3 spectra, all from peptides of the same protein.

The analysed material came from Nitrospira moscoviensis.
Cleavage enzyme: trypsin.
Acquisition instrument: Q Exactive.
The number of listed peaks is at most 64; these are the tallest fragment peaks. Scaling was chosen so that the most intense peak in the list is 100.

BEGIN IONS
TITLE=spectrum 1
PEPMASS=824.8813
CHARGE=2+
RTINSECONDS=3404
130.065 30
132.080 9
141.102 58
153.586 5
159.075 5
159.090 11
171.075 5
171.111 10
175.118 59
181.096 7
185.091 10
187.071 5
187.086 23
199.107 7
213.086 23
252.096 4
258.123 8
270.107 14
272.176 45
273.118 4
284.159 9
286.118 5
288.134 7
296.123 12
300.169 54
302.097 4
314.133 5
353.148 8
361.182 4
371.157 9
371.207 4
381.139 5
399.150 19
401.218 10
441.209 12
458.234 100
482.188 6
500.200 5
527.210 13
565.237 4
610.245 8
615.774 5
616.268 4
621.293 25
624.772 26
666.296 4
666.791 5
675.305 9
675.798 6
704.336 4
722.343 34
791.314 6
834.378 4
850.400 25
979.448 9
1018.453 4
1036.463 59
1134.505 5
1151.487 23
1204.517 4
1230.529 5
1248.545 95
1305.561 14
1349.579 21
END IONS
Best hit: LWTPDGEQTYPADR
ID confidence: 99%
Labelled peaks: internal GE-CO at 159.08, immonium W at 159.09, internal TP-CO at 171.11, y1 at 175.12, internal TP-H2O at 181.10, internal PD-CO at 185.09, internal GE at 187.07, internal TP at 199.11, internal PD at 213.09, internal PDG at 270.11, a2 at 272.18, y2-NH3 at 273.12, internal WT at 288.13, internal TPD-H2O at 296.12, b2 at 300.17, internal DGE at 302.10, internal TPD at 314.13, y3 at 361.18, internal TPDG at 371.16, internal PDGE at 399.15, b3 at 401.22, y4-NH3 at 441.21, y4 at 458.23, internal PDGEQ at 527.21, y11-H2O 2+ at 615.77, y11-NH3 2+ at 616.27, y5 at 621.29, y11 2+ at 624.77, y12-H2O 2+ at 666.30, y12-NH3 2+ at 666.79, y12 2+ at 675.31, y6-H2O at 704.34, y6 at 722.34, y7 at 850.40, y8 at 979.45, y9-H2O at 1018.45, y9 at 1036.46, y10 at 1151.49, y11-H2O at 1230.53, y11 at 1248.55, y12 at 1349.58

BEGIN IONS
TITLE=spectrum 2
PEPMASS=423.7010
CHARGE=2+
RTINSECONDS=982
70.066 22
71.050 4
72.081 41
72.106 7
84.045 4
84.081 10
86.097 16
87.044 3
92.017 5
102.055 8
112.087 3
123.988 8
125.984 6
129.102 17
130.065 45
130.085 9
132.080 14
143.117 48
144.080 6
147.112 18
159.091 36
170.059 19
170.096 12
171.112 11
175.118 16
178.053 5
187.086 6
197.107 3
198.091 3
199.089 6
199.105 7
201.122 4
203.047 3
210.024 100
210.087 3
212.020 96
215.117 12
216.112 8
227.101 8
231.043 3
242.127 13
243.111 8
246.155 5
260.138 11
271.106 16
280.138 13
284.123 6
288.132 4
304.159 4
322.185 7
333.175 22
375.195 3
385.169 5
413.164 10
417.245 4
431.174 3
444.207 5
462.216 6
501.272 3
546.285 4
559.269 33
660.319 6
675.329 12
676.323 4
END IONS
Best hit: WTPEGEK
ID confidence: 99%
Labelled peaks: immonium P at 70.07, immonium E-H2O at 84.05, immonium K-NH3 at 84.08, immonium E at 102.06, y1-H2O at 129.10, y1-NH3 at 130.09, y1 at 147.11, immonium W at 159.09, a2 at 260.14, y5 2+ at 280.14, internal PEG at 284.12, b2 at 288.13, y3 at 333.18, internal TPEG at 385.17, internal PEGE at 413.16, y4-H2O at 444.21, y4 at 462.22, y5 at 559.27, y6 at 660.32

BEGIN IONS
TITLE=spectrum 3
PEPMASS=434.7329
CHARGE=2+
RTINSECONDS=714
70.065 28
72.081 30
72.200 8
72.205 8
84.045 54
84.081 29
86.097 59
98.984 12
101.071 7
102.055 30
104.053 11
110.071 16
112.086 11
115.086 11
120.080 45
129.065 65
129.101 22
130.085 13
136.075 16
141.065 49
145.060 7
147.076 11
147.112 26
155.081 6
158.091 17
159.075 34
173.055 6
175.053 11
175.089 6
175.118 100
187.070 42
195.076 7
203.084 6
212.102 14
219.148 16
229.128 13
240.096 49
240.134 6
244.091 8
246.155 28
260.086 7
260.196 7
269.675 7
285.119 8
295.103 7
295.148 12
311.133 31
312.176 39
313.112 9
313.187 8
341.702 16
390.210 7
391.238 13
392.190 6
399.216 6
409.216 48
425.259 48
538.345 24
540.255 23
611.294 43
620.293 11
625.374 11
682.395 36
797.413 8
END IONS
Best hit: ADGSLLHR
ID confidence: 99%
Labelled peaks: immonium L/I at 86.10, immonium H at 110.07, immonium R-NH3 at 112.09, y1-NH3 at 158.09, a2 at 159.08, y1 at 175.12, b2 at 187.07, b3 at 244.09, internal DGS at 260.09, y4 2+ at 269.68, y2-NH3 at 295.15, y2 at 312.18, b4-H2O at 313.11, y5 2+ at 313.19, y6 2+ at 341.70, y7-H2O 2+ at 390.21, y7 2+ at 399.22, y3 at 425.26, y4 at 538.35, y5 at 625.37, y6 at 682.40

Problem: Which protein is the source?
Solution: DUF5666 domain-containing protein (NITMOv2_4586, A0A0K2GJD1).

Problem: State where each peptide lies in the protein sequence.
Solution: ADGSLLHR (115-122), WTPEGEK (141-147), LWTPDGEQTYPADR (283-296).

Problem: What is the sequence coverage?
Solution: 29 of 327 residues covered (9%).